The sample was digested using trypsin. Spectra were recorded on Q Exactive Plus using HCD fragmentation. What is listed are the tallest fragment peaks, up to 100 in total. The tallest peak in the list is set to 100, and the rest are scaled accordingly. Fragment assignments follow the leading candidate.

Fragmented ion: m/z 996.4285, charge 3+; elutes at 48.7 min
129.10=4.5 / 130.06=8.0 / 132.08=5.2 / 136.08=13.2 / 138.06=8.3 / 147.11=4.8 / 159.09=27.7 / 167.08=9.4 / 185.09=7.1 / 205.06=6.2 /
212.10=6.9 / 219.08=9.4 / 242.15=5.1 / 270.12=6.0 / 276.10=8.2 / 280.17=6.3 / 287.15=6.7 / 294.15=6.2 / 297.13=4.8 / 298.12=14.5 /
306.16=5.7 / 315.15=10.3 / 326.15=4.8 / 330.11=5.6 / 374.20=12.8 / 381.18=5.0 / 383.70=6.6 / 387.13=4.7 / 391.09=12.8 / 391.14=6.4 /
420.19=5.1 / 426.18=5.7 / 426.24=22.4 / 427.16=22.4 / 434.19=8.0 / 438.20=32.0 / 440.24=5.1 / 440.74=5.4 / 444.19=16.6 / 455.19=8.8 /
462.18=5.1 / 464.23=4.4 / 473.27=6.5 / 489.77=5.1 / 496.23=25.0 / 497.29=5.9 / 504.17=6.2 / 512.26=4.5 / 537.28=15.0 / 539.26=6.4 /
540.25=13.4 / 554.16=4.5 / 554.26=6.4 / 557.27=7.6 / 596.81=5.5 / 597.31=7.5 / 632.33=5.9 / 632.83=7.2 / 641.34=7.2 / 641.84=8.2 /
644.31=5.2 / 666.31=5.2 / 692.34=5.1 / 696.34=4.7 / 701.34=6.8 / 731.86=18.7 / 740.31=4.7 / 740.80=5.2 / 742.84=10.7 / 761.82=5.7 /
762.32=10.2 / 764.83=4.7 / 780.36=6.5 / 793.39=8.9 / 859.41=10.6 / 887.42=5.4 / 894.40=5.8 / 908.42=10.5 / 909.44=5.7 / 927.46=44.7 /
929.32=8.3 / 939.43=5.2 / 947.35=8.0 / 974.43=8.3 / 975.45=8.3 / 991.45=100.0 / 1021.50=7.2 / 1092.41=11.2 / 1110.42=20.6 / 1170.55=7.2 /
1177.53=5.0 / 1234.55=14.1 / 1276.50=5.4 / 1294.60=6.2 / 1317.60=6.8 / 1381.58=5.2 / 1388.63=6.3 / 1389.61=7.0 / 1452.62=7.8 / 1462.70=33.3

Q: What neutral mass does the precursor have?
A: The m/z less the proton mass (1.00728), all multiplied by 3, is 2986.264 Da.

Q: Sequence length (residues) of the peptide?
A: It contains 25 residues.

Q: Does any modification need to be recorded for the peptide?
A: Yes, report carbamidomethylation on C5, oxidation on M14 and oxidation on M24.

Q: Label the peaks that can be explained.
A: 147.11 [y1 +K], 294.15 [y2 +M[+15.9949]], 381.18 [y3 +S], 438.20 [y4 +G], 537.28 [y5 +V], 666.31 [y6 +E], 780.36 [y7 +N], 894.40 [y8 +N], 991.45 [y9 +P], 496.23 [y9²⁺], 1177.53 [y10 +W], 1234.55 [y11 +G], 1452.62 [y13 +AM[+15.9949]], 939.43 [y17²⁺], 315.15 [b2 +QW], 444.19 [b3 +E], 557.27 [b4 +I], 947.35 [b7 +C[+57.0215]DD], 1110.42 [b8 +Y], 129.10 [y1-H2O], 374.20 [y4-CH4SO], 420.19 [y4-H2O], 473.27 [y5-CH4SO], 927.46 [y9-CH4SO], 974.43 [y9-NH3], 464.23 [y9-CH4SO²⁺], 1170.55 [y11-CH4SO], 1317.60 [y12-CH4SO], 1388.63 [y13-CH4SO], 297.13 [b2-H2O], 298.12 [b2-NH3], 426.18 [b3-H2O], 427.16 [b3-NH3], 539.26 [b4-H2O], 540.25 [b4-NH3], 1092.41 [b8-H2O], 1276.50 [b10-H2O], 287.15 [a2], 167.08 [internal-PS-H2O], 185.09 [internal-PS], 205.06 [internal-M[+15.9949]G], 212.10 [internal-PN], 219.08 [internal-AM[+15.9949]], 242.15 [internal-LQ], 276.10 [internal-AM[+15.9949]G], 326.15 [internal-PNN], 391.09 [internal-C[+57.0215]DD], 391.14 [internal-M[+15.9949]GW], 426.24 [internal-PSLQ], 455.19 [internal-PNNE], 462.18 [internal-AM[+15.9949]GW], 504.17 [internal-IC[+57.0215]DD], 554.16 [internal-C[+57.0215]DDY], 554.26 [internal-PNNEV], 644.31 [internal-PSLQAM[+15.9949]], 136.08 [Y immonium], 159.09 [W immonium]

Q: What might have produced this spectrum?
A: QWEIC[+57.0215]DDYPSLQAM[+15.9949]GWPNNEVGSM[+15.9949]K, confident